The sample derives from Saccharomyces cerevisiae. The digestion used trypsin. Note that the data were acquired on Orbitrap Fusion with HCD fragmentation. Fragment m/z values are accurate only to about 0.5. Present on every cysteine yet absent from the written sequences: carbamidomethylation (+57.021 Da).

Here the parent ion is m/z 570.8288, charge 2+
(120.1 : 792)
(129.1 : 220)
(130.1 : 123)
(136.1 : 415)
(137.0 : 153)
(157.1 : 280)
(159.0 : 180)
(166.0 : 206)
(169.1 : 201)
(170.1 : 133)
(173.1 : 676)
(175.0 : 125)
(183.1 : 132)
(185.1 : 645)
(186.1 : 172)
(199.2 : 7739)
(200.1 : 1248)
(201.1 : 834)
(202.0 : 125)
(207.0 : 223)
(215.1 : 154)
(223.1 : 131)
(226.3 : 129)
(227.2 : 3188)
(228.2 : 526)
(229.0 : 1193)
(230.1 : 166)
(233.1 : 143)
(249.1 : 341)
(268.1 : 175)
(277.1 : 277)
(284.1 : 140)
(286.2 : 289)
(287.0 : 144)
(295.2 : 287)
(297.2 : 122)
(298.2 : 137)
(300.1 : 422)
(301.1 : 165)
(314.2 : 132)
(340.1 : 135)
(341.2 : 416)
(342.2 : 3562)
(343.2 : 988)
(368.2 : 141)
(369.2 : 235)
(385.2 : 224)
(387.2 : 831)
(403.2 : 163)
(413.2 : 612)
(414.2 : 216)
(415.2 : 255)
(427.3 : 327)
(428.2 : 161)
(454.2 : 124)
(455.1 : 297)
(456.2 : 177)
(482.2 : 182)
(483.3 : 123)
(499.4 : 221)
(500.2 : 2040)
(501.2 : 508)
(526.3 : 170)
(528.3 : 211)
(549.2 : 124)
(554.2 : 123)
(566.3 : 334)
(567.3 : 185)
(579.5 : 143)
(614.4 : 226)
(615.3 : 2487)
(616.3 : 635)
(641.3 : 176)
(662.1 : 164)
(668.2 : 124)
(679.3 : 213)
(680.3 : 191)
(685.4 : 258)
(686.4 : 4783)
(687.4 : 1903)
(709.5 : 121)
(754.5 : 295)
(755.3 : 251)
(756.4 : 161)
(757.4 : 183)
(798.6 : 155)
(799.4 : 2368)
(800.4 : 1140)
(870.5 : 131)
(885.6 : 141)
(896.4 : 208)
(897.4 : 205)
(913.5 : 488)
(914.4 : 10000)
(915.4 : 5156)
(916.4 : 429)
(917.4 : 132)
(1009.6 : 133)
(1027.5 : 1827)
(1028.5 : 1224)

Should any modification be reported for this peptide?
Yes, it has a heavy SILAC label on R10.

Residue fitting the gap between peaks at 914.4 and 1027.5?
The separation is 113.1, consistent with leucine or isoleucine (L/I) at residue mass 113.1.

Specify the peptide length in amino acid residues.
The peptide is 10 residues long.

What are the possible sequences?
ILDLADITTR(+10.01)
Conf.: 0.99

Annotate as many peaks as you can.
y1 185.1, a2 199.2, b2 227.2, y2 286.2, b3 342.2, y3-H2O 369.2, y3 387.2, a4 427.3, b4 455.1, y4 500.2, y4+i 501.2, y5 615.3, y5+i 616.3, y6 686.4, y6+i 687.4, b7 754.5, y7 799.4, y7+i 800.4, y8-H2O 896.4, y8 914.4, y8+i 915.4, y9 1027.5, y9+i 1028.5

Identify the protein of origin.
Aromatic amino acid aminotransferase 2 (ARO9, P38840), residues 338 to 347.

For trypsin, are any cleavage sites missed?
No missed sites.

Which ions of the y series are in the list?
y1, y2, y3, y4, y5, y6, y7, y8 and y9.

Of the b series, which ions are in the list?
b2, b3, b4 and b7.